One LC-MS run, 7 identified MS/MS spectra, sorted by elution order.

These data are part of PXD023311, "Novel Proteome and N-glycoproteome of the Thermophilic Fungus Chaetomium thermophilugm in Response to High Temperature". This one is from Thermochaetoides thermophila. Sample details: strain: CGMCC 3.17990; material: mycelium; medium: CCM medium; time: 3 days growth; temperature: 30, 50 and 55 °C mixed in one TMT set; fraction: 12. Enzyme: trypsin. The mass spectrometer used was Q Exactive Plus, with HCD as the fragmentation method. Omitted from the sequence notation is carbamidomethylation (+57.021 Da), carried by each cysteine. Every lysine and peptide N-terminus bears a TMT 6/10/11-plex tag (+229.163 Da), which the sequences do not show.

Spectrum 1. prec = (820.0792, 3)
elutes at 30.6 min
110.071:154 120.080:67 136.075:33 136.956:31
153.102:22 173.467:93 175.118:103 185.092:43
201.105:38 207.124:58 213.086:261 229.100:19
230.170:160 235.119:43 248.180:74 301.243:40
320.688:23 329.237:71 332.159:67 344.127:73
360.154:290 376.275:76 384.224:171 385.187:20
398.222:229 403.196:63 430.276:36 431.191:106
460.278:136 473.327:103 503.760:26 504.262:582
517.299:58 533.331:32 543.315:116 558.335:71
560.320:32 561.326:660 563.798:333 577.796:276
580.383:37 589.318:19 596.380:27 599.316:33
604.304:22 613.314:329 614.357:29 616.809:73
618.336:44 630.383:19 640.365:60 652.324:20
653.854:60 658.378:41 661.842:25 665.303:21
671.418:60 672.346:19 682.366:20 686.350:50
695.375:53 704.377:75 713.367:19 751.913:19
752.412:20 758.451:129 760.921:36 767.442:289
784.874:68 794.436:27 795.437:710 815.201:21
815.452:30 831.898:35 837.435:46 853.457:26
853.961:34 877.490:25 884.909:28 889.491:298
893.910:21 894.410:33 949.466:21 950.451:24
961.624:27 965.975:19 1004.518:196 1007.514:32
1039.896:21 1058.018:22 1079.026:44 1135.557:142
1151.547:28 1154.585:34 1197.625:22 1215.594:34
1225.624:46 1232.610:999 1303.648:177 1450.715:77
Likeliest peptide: VMTPHPDFAPMDMSIQAALR selected as M+1
Confidence in the match: secure
Chemical formula: C105[13C]4H174N27[15N]O30S3
Taxon: Chaetomium thermophilum
Peak identities: 110.071 [H immonium], 120.080 [F immonium], 175.118 [y1], 185.092 [PD-CO internal], 201.105 [PM-CO internal], 207.124 [PH-CO internal], 213.086 [PD internal], 229.100 [PM internal], 230.170 [cleaved tag], 235.119 [PH internal], 301.243 [a1], 329.237 [b1], 344.127 [PMD internal], 360.154 [PDF internal], 384.224 [IQAA internal], 398.222 [b5^2], 430.276 [y4], 431.191 [PDFA internal], 460.278 [b2], 504.262 [b7^2], 533.331 [a3], 543.315 [b3-H2O], 558.335 [y5], 561.326 [b3], 577.796 [b8^2], 604.304 [b9-H2O^2], 613.314 [b9^2], 616.809 [y11^2], 630.383 [a4], 640.365 [b4-H2O], 652.324 [y12^2], 658.378 [b4], 661.842 [b10^2], 665.303 [PHPDFA internal], 671.418 [y6], 758.451 [y7], 767.442 [a5], 784.874 [b12^2], 795.437 [b5], 831.898 [y15^2], 884.909 [b14-H2O^2], 889.491 [y8], 893.910 [b14^2], 894.410 [b14^2 13C], 950.451 [b15^2], 1004.518 [y9], 1007.514 [b7], 1135.557 [y10], 1154.585 [b8], 1197.625 [a9], 1215.594 [y11-NH3], 1225.624 [b9], 1232.610 [y11], 1303.648 [y12], 1450.715 [y13]

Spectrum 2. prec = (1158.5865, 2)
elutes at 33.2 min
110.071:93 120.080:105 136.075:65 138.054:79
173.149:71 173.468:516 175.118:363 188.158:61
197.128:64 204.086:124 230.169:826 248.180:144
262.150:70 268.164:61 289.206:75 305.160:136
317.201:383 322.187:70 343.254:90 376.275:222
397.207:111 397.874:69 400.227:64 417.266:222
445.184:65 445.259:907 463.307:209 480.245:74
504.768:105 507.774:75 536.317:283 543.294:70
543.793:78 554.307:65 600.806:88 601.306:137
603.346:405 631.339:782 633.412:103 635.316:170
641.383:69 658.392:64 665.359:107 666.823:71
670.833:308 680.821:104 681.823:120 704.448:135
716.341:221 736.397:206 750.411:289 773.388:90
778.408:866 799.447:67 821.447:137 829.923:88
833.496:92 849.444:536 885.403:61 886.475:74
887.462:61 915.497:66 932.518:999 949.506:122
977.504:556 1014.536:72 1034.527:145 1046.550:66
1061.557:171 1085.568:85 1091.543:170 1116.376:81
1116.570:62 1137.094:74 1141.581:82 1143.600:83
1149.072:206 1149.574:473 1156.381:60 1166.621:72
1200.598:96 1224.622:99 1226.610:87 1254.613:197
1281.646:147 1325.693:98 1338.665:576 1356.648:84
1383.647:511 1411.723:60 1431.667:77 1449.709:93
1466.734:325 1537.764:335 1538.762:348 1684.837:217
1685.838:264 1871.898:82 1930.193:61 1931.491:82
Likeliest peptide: SQWFAQGGYEPVAETLFR selected as M+1
Confidence in the match: secure
Chemical formula: C105[13C]4H156N25[15N]O30
Taxon: Chaetomium thermophilum
Peak identities: 120.080 [F immonium], 136.075 [Y immonium], 175.118 [y1], 197.128 [PV internal], 230.169 [cleaved tag], 268.164 [PVA internal], 289.206 [a1], 305.160 [y2-NH3], 317.201 [b1], 322.187 [y2], 397.207 [EPVA internal], 417.266 [a2], 445.259 [b2], 536.317 [y4], 603.346 [a3], 631.339 [b3], 665.359 [y5], 736.397 [y6], 750.411 [a4], 778.408 [b4], 821.447 [a5], 849.444 [b5], 915.497 [y8-NH3], 932.518 [y8], 949.506 [a6], 977.504 [b6], 1034.527 [b7], 1061.557 [y9], 1091.543 [b8], 1149.072 [precursor-H2O^2], 1149.574 [precursor-NH3^2], 1224.622 [y10], 1226.610 [a9], 1254.613 [b9], 1281.646 [y11], 1338.665 [y12], 1383.647 [b10], 1449.709 [y13-NH3], 1466.734 [y13], 1537.764 [y14], 1538.762 [y14 13C], 1684.837 [y15], 1685.838 [y15 13C]

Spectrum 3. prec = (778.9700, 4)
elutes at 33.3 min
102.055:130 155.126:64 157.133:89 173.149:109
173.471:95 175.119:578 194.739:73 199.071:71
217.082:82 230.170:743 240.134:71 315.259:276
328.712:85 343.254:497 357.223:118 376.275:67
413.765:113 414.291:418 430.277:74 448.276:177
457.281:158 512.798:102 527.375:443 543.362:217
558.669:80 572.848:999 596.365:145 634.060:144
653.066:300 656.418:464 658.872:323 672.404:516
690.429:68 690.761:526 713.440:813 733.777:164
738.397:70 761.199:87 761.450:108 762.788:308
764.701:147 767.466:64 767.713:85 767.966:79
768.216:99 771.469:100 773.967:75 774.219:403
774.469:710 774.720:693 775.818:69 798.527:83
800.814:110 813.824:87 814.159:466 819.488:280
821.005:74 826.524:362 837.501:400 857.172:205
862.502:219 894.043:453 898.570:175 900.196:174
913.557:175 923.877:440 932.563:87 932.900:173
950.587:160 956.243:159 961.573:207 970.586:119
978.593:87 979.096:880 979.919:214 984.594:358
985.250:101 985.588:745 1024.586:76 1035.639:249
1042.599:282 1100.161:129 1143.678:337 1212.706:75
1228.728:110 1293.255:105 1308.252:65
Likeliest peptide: IAIEGLSELGILKGDKDEILAAR selected as M+1
Confidence in the match: secure
Chemical formula: C131[13C]12H246N31[15N]3O41
Taxon: Chaetomium thermophilum
Peak identities: 102.055 [E immonium], 175.119 [y1], 199.071 [SE-H2O internal], 217.082 [SE internal], 230.170 [cleaved tag], 315.259 [a1], 343.254 [b1], 414.291 [b2], 430.277 [y4], 527.375 [b3], 543.362 [y5], 558.669 [y11^3], 572.848 [y8^2], 596.365 [y12^3], 634.060 [y13^3], 653.066 [y14^3], 656.418 [b4], 658.872 [y10^2], 672.404 [y6], 690.761 [y15^3], 713.440 [b5], 733.777 [y16^3], 762.788 [y17^3], 774.219 [precursor-H2O^4], 774.469 [precursor-NH3^4], 774.720 [precursor-NH3^4 13C], 775.818 [b16^3], 798.527 [a6], 814.159 [b17^3], 819.488 [y19^3], 826.524 [b6], 837.501 [y11^2], 857.172 [b18^3], 862.502 [y20^3], 894.043 [y12^2], 898.570 [b13^2], 900.196 [y21^3], 913.557 [b7], 923.877 [y22^3], 932.563 [b20^3], 932.900 [b20^3 13C], 950.587 [y13^2], 956.243 [b21^3], 970.586 [y14-NH3^2], 979.096 [y14^2], 979.919 [b22^3], 984.594 [b15^2], 1024.586 [b8-H2O], 1035.639 [y15^2], 1042.599 [b8], 1100.161 [y16^2], 1143.678 [y17^2], 1212.706 [b10], 1228.728 [y19^2], 1293.255 [y20^2]

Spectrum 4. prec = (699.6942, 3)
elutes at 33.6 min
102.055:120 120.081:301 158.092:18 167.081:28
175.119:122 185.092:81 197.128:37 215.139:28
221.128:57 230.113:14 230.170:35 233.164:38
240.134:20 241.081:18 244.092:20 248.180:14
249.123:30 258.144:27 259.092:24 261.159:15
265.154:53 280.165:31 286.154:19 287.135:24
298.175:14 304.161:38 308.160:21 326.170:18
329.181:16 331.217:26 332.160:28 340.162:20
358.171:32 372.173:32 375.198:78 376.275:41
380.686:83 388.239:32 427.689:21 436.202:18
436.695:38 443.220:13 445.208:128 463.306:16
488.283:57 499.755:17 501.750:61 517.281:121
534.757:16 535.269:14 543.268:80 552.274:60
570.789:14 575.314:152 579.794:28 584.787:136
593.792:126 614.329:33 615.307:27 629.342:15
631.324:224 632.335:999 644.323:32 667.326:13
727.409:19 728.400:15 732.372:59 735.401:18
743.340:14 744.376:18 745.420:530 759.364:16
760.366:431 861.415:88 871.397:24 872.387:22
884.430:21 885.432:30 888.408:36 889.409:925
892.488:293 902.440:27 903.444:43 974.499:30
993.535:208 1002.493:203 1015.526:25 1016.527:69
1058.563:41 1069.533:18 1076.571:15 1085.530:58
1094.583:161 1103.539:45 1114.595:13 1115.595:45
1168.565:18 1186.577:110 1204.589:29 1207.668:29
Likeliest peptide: TGENEELTTFLGSLAER selected as M+1
Confidence in the match: secure
Chemical formula: C87[13C]4H147N22[15N]O33
Taxon: Chaetomium thermophilum
Peak identities: 102.055 [E immonium], 120.081 [F immonium], 158.092 [y1-NH3], 175.119 [y1], 197.128 [LT-H2O internal], 215.139 [LT internal], 221.128 [TF-CO internal], 230.170 [cleaved tag], 233.164 [FL-CO internal], 240.134 [LGS-H2O internal], 241.081 [EE-H2O internal], 244.092 [EN internal], 249.123 [TF internal], 258.144 [LGS internal], 259.092 [EE internal], 261.159 [FL internal], 286.154 [y2-H2O], 287.135 [y2-NH3], 304.161 [y2], 308.160 [y6-NH3^2], 329.181 [GSLA internal], 331.217 [b1], 358.171 [y3-NH3], 372.173 [EEL internal], 375.198 [y3], 388.239 [b2], 488.283 [y4], 517.281 [b3], 575.314 [y5], 614.329 [y6-H2O], 615.307 [y6-NH3], 631.324 [b4], 632.335 [y6], 727.409 [y7-H2O], 732.372 [a5], 743.340 [b5-NH3], 745.420 [y7], 760.366 [b5], 861.415 [a6], 871.397 [b6-H2O], 872.387 [b6-NH3], 889.409 [b6], 892.488 [y8], 974.499 [a7], 993.535 [y9], 1002.493 [b7], 1076.571 [y10-H2O], 1085.530 [b8-H2O], 1094.583 [y10], 1103.539 [b8], 1186.577 [b9-H2O], 1204.589 [b9], 1207.668 [y11]

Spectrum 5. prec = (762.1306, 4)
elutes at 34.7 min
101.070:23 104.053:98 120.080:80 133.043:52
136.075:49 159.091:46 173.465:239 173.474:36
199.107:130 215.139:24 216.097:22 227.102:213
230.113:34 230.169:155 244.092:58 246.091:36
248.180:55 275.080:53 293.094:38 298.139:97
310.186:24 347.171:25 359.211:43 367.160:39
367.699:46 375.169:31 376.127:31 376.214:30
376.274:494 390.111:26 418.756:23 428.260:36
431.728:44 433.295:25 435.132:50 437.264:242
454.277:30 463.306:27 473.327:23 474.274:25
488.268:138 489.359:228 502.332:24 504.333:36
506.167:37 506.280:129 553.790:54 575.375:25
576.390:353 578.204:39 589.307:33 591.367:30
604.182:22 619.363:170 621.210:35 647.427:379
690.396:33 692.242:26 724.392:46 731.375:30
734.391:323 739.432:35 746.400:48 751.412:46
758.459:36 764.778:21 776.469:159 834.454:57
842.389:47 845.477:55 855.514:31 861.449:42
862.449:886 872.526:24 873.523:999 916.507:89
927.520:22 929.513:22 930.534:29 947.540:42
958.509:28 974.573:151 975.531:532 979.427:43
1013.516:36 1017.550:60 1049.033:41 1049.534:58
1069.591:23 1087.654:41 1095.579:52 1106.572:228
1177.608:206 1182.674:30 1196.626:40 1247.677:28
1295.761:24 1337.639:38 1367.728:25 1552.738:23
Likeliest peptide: EFLDQLMACTNMNCLTPEASLK selected as M+1
Confidence in the match: secure
Chemical formula: C124[13C]8H216N30[15N]2O41S4
Taxon: Chaetomium thermophilum
Peak identities: 101.070 [Q immonium], 104.053 [M immonium], 120.080 [F immonium], 133.043 [C(cam) immonium], 199.107 [TP internal], 215.139 [LT internal], 216.097 [TN internal], 227.102 [PE internal], 230.169 [cleaved tag], 244.092 [DQ internal], 246.091 [NM internal], 275.080 [NC internal], 298.139 [PEA internal], 359.211 [b1], 375.169 [CLT internal], 376.127 [CTN internal], 376.274 [y1], 428.260 [y6-H2O^2], 437.264 [y6^2], 488.268 [b2-H2O], 489.359 [y2], 506.280 [b2], 576.390 [y3], 591.367 [a3], 619.363 [b3], 647.427 [y4], 734.391 [b4], 758.459 [y5-H2O], 776.469 [y5], 834.454 [a5], 855.514 [y6-H2O], 862.449 [b5], 873.523 [y6], 947.540 [a6], 958.509 [b6-NH3], 974.573 [y7], 975.531 [b6], 1087.654 [y8], 1106.572 [b7], 1177.608 [b8], 1247.677 [y9], 1337.639 [b9], 1552.738 [b11]

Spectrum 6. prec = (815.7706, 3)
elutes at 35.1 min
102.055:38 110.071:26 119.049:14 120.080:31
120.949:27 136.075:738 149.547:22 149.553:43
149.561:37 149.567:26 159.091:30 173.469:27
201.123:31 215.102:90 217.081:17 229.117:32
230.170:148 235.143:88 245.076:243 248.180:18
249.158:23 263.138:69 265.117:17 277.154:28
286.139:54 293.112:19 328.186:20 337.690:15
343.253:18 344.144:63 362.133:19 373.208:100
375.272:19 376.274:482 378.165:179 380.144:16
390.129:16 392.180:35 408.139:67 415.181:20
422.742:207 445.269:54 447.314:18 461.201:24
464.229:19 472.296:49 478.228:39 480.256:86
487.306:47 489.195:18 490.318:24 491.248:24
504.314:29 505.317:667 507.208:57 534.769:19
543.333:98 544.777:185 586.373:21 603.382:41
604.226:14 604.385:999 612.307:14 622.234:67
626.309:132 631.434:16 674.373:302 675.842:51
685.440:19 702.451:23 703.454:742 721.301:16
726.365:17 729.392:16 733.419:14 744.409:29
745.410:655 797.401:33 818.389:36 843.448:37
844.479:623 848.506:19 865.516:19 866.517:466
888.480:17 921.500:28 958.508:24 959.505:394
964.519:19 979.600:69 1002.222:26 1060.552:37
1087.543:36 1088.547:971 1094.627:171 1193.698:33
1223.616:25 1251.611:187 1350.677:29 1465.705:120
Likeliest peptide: LEAMAVDEYVDLYVVEK selected as M+1
Confidence in the match: secure
Chemical formula: C106[13C]8H180N20[15N]2O34S
Taxon: Chaetomium thermophilum
Peak identities: 102.055 [E immonium], 136.075 [Y immonium], 201.123 [DL-CO internal], 215.102 [VD internal], 217.081 [DE-CO internal], 229.117 [DL internal], 230.170 [cleaved tag], 235.143 [YV-CO internal], 245.076 [DE internal], 249.158 [LY-CO internal], 263.138 [YV internal], 265.117 [EY-CO internal], 277.154 [LY internal], 286.139 [AVD internal], 293.112 [EY internal], 328.186 [VDL internal], 343.253 [b1], 344.144 [VDE internal], 376.274 [y1], 378.165 [YVD internal], 390.129 [DEY-H2O internal], 392.180 [EYV internal], 408.139 [DEY internal], 415.181 [AVDE internal], 472.296 [b2], 487.306 [y2-H2O], 491.248 [YVDL internal], 505.317 [y2], 507.208 [VDEY internal], 543.333 [b3], 586.373 [y3-H2O], 604.385 [y3], 674.373 [b4], 685.440 [y4-H2O], 703.454 [y4], 745.410 [b5], 844.479 [b6], 848.506 [y5-H2O], 866.517 [y5], 959.505 [b7], 979.600 [y6], 1060.552 [a8], 1088.547 [b8], 1094.627 [y7], 1193.698 [y8], 1223.616 [a9], 1251.611 [b9], 1350.677 [b10], 1465.705 [b11]

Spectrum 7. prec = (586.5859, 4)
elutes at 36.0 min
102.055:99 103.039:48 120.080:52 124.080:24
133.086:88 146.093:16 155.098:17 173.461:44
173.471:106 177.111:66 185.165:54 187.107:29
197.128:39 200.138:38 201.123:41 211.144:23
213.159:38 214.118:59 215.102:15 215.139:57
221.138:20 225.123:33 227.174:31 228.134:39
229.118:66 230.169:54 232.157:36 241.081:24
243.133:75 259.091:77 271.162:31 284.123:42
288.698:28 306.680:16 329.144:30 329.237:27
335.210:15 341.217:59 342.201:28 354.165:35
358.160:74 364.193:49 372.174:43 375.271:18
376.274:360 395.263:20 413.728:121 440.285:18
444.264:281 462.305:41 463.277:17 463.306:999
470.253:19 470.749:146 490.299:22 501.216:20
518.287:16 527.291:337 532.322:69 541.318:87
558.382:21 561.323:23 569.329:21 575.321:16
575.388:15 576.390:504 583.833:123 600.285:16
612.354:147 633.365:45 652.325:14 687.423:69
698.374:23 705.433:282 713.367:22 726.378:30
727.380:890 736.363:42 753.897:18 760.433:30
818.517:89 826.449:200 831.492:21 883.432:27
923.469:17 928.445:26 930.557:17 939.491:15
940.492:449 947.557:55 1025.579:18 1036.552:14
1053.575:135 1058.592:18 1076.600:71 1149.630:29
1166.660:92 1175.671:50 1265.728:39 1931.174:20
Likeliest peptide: VDPADVNLLVEELELSK selected as M+2
Confidence in the match: secure
Chemical formula: C99[13C]8H179N21[15N]2O34
Taxon: Chaetomium thermophilum
Peak identities: 102.055 [E immonium], 185.165 [LV-CO internal], 187.107 [DV-CO internal], 200.138 [NL-CO internal], 201.123 [LS internal], 213.159 [LV internal], 214.118 [VN internal], 215.102 [DV internal], 215.139 [EL-CO internal], 225.123 [EL-H2O internal], 227.174 [LL internal], 228.134 [NL internal], 229.118 [VE internal], 230.169 [cleaved tag], 232.157 [y2^2], 241.081 [EE-H2O internal], 243.133 [EL internal], 259.091 [EE internal], 284.123 [DPA internal], 288.698 [y3^2], 329.144 [DVN internal], 329.237 [b1], 341.217 [NLL internal], 342.201 [LVE internal], 354.165 [EEL-H2O internal], 358.160 [VEE internal], 372.174 [EEL internal], 376.274 [y1], 440.285 [VNLL internal], 444.264 [b2], 463.306 [y2], 501.216 [EELE internal], 541.318 [b3], 558.382 [y3-H2O], 576.390 [y3], 612.354 [b4], 687.423 [y4-H2O], 705.433 [y4], 727.380 [b5], 818.517 [y5], 826.449 [b6], 923.469 [b7-NH3], 940.492 [b7], 947.557 [y6], 1025.579 [a8], 1036.552 [b8-NH3], 1053.575 [b8], 1058.592 [y7-H2O], 1076.600 [y7], 1149.630 [b9-NH3], 1166.660 [b9], 1175.671 [y8], 1265.728 [b10]